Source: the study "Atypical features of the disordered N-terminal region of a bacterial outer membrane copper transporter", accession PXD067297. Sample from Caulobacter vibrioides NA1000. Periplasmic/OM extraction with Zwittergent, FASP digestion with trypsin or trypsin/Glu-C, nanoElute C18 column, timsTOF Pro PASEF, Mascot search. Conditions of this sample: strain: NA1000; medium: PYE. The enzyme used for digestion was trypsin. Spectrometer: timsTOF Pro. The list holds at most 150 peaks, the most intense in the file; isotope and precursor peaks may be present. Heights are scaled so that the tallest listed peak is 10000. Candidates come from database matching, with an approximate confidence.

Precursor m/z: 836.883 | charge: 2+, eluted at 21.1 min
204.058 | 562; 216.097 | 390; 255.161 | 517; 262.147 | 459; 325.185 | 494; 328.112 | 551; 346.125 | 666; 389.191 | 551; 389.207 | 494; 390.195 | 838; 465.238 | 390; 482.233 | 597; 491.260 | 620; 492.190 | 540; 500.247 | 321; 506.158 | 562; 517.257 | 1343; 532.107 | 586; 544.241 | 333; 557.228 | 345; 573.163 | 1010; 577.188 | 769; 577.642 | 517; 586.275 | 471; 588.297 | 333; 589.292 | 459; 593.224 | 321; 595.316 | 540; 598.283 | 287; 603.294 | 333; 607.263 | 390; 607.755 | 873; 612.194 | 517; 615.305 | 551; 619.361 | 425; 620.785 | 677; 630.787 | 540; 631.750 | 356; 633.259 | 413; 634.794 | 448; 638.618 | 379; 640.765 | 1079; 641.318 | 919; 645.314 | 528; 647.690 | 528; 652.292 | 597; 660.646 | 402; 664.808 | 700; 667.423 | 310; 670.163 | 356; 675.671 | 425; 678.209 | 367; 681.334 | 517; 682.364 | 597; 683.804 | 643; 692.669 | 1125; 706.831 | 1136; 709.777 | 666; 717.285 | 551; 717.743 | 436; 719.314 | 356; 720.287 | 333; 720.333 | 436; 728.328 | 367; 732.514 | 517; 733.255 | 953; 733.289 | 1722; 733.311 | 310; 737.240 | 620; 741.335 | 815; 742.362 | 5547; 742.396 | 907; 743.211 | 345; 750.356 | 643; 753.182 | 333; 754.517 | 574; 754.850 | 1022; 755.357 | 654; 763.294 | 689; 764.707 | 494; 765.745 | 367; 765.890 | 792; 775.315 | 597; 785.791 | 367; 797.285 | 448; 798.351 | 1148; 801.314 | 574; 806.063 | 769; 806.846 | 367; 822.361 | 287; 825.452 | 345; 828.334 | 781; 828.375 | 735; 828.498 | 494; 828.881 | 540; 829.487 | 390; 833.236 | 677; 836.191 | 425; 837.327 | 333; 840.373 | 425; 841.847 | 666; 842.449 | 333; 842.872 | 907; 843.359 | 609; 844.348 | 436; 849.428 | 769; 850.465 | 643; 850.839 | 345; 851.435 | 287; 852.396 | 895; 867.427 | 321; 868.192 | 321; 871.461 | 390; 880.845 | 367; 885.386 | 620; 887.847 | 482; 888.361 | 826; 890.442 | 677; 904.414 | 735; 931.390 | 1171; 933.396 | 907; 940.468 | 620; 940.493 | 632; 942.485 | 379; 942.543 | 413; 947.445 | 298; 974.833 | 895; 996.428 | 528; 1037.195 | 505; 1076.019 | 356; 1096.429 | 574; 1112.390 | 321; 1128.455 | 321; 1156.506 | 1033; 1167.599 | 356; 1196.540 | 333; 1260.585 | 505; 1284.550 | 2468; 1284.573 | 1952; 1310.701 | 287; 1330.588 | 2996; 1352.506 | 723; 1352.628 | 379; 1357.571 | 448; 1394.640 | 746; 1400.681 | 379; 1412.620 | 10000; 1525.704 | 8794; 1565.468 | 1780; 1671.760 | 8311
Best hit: EDTC(cam)ARPTPGAGAQIE
Posterior probability: 99%
Intensity explained: 33% | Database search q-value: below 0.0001 | Species: Caulobacter vibrioides | Neutral mass: 1671.751 Da
Interpreted peaks: 1412.620 -> b14, 1525.704 -> b15, 742.362 -> y8, 1284.573 -> b13, 733.289 -> b6, 517.257 -> y5, 931.390 -> b8, 1156.506 -> b11, 754.850 -> b15-NH3²⁺, 577.188 -> b5, 828.375 -> parent-NH3²⁺, 346.125 -> b3, 755.357 -> b15-NH3²⁺ iso1, 940.468 -> y10, 482.233 -> PGAGAQ internal, 506.158 -> b4, 328.112 -> b3-H2O, 828.881 -> parent-NH3²⁺ iso1, 645.314 -> y7, 389.207 -> y3, 607.263 -> b12²⁺, 1167.599 -> y12, 588.297 -> y6